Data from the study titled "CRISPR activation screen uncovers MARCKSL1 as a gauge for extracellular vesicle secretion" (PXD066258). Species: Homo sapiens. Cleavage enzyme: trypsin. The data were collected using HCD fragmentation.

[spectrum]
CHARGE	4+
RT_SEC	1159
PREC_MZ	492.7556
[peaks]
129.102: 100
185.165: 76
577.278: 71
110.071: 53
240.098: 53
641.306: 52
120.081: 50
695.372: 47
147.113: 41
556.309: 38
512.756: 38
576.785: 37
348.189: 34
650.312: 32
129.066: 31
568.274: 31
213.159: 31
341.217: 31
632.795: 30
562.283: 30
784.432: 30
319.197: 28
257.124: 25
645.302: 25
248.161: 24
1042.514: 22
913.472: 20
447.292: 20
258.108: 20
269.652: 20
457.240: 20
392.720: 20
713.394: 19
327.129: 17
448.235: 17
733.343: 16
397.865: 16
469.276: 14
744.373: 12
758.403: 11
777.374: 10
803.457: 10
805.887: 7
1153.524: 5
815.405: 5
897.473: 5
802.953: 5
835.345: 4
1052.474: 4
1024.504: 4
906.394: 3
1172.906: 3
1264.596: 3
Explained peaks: y1 +K = 147.11, y2 +T = 248.16, y3 +A = 319.20, y4 +K = 447.29, y6 +EH = 713.39, y7 +A = 784.43, y7(2+) = 392.72, y8 +E = 913.47, y8(2+) = 457.24, y9 +E = 1042.51, y11(2+) +EQ = 650.31, b2 +VI = 213.16, b3 +Q = 341.22, b4 +Q = 469.28, b5 +S = 556.31, y1-18 = 129.10, y8-18(2+) = 448.24, y9-18 = 1024.50, y9-18(2+) = 512.76, y10-18(2+) = 576.79, y10-17(2+) = 577.28, y11-18(2+) = 641.31, y14-17(2+) = 805.89, a2 = 185.17, internal EQ-18 = 240.10, internal QQ = 257.12, internal EQ = 258.11, Imm-H = 110.07
Candidates:
1) VIQQSLEQEEAEHKATK: very strong
Formula: C83H138N24O31
Calculated mass: 1966.9960 Da
Matched intensity: 69%
Bond coverage: 13 of 16
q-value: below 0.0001
Source protein: Rho-associated protein kinase 2 (ROCK2, O75116)
Protein positions: 696-712
Taxon: Homo sapiens
Measured neutral mass: 1966.993 Da
Stretches of unproven order: V1-I2, E7-Q8, E12-H13